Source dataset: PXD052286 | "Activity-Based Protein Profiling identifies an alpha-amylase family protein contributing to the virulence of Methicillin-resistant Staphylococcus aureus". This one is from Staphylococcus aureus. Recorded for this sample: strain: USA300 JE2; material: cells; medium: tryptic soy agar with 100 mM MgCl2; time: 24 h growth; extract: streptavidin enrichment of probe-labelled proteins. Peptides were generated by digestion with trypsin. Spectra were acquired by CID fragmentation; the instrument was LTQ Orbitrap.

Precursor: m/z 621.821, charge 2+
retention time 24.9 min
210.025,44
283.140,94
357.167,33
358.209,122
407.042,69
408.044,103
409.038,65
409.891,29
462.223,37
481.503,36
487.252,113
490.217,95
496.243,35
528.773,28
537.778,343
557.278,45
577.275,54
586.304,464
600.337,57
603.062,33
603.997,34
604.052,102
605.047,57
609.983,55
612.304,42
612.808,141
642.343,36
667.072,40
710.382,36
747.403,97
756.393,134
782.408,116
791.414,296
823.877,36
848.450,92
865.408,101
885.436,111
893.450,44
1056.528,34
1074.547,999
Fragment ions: y3 (358.21); y4 (487.25); b5 (496.24); y9-18^2+ (528.77); y9^2+ (537.78); y10^2+ (586.30); y5 (600.34); y6 (747.40); b7 (756.39); y7 (848.45); b8 (885.44); y9-18 (1056.53); y9 (1074.55)
Ranked matches:
- APPETFIEPNK [firm, 99%]
Modified residues: none
Formula: C57H87N13O18
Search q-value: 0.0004
Observed mass: 1241.627 Da
Order not shown by the fragments: P3-E4, P9-K11